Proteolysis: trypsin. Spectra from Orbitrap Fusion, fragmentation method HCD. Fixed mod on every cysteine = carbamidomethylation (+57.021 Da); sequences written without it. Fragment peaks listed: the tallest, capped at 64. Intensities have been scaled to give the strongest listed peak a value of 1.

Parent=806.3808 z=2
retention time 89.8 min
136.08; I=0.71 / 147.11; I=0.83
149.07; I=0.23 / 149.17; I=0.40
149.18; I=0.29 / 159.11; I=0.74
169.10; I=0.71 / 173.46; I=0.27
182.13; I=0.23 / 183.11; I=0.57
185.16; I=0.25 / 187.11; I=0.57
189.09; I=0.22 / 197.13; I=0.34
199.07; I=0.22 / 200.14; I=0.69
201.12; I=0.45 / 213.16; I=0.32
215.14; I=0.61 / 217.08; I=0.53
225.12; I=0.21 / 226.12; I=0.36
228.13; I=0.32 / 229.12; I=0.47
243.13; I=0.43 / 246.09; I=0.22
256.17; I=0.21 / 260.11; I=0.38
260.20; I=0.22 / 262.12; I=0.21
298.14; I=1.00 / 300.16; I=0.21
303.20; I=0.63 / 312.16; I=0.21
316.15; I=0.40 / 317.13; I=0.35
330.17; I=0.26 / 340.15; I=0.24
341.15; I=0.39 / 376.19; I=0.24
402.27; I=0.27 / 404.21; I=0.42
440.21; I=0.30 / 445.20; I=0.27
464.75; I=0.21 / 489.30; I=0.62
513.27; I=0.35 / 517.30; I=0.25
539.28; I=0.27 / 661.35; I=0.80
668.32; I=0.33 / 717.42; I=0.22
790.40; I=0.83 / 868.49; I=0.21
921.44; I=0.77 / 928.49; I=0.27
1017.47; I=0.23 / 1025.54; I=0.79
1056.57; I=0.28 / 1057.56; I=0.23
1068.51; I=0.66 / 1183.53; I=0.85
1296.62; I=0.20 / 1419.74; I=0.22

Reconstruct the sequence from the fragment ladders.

The precursor m/z of 806.3808 at charge 2+ translates to a neutral mass of 1610.747 Da.

y series from the C-terminal end, starting value H2O + H+ (19.018):
y1 147.11: +128.09 = K
y? 303.20: +156.09 = a mass that would fit R, or G + V
y? 402.27: +99.07 = V
y? 489.30: +87.03 = S
y? 661.35: +172.05 = a mass that would fit D + G
y? 790.40: +129.05 = E
y? 921.44: +131.04 = M
y? 1068.51: +147.07 = F
y? 1183.53: +115.02 = D
y? 1296.62: +113.09 = L/I
Last y ion to whole peptide (MH+): 315.13 = a mass that would fit E + W

b ladder, starting at 1.007 for a proton, read from the N-terminus:
b2 187.11: +186.10 = a mass that would fit S + V
b3 316.15: +129.04 = E

What the steps support is (186.10 Da)ELDFME(172.05 Da)SV(156.09 Da)K; they leave the rest open. Mass does not tell L from I, so L stands for either.

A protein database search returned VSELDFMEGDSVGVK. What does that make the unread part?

The gap of 186.10 is VS, calculated 186.100.
The gap of 172.05 is GD, calculated 172.048.
The gap of 156.09 is GV, calculated 156.090.
Peptide mass: 1610.750 Da (calculated).

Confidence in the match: very strong, 99%
Ions assigned:
- y1, 147.11
- a2, 159.11
- b2-H2O, 169.10
- b2, 187.11
- internal VGV, 256.17
- b3-H2O, 298.14
- y3, 303.20
- internal SEL-H2O, 312.16
- b3, 316.15
- internal SEL, 330.17
- internal LDF, 376.19
- y4, 402.27
- internal SELD, 445.20
- y5, 489.30
- y7, 661.35
- y8, 790.40
- y9, 921.44
- y10, 1068.51
- y11, 1183.53
- y12, 1296.62